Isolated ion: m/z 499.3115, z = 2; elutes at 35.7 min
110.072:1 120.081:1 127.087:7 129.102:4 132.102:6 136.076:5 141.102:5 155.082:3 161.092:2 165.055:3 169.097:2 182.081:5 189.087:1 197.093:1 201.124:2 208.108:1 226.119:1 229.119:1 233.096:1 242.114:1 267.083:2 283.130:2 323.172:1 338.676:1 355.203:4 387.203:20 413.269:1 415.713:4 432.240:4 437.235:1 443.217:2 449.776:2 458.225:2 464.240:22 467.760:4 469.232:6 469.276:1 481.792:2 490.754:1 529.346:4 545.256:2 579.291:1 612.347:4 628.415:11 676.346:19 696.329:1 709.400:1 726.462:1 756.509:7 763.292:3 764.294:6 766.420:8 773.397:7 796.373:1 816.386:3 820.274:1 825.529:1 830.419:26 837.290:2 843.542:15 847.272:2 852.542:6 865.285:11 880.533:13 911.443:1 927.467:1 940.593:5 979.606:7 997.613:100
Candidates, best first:
- GPSKVRVGVV (high, 99%)
PTMs: none | Molecular formula: C44H80N14O12 | Theoretical neutral mass: 996.6080 Da | Bonds covered: 6 of 9 | From protein: Collagen alpha-3(VI) chain (COL6A3, P12111) | Species: Homo sapiens | Observed mass: 996.608 Da | Residues the ladder does not order: R6-V9
Fragment matches: 997.613: prec | 843.542: y8 | 880.533: b9 | 628.415: y6 | 127.087: a2 | 756.509: y7 | 852.542: a9 | 940.593: y9 | 529.346: y5 | 155.082: b2 | 469.276: b5 | 413.269: y8-H2O 2+ | 825.529: y8-H2O | 242.114: b3

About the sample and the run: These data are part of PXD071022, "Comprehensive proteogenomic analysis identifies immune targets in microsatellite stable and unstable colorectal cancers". Sample species: Homo sapiens. Experimental condition: material: primary tumor tissue (colon); clinical group: colorectal adenocarcinoma; extract: HLA class I peptides (W6/32 immunoprecipitation). Which protease was used? None; the peptides were measured undigested. The spectra were recorded on Orbitrap Ascend.